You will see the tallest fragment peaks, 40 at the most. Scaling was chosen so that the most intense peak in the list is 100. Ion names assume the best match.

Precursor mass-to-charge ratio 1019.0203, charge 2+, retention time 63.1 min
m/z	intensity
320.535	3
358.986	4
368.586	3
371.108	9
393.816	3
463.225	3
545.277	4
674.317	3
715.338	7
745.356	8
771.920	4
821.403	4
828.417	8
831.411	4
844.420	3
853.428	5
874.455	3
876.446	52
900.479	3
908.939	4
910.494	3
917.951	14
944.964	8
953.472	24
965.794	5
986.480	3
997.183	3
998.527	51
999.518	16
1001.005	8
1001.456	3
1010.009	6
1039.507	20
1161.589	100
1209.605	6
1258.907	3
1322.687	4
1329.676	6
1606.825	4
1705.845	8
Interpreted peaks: 876.446 = y8 | 1039.507 = y9 | 1209.605 = y11 | 1322.687 = y12 | 715.338 = b7 | 828.417 = b8 | 998.527 = b10 | 1161.589 = b11 | 1329.676 = b13 | 1705.845 = b16 | 853.428 = b16++ | 917.951 = b17++ | 953.472 = b18++ | 844.420 = b16-H2O++ | 908.939 = b17-H2O++ | 944.964 = b18-NH3++ | 1010.009 = parent-H2O++ | 674.317 = internal PANYVE
First choice: GRLDSGQ[Deamidated]LGLYPANYVEAI
Match confidence: 80%
Next best: something unlisted 20%
Precursor neutral mass: 2036.026 Da

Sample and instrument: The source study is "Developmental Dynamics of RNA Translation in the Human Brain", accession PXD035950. In terms of species, the sample is from Homo sapiens. Recorded for this sample: material: cerebral cortex; time: adult. Proteins were cut into peptides with trypsin. Instrument used: LTQ Orbitrap Velos. Fragmentation used: CID.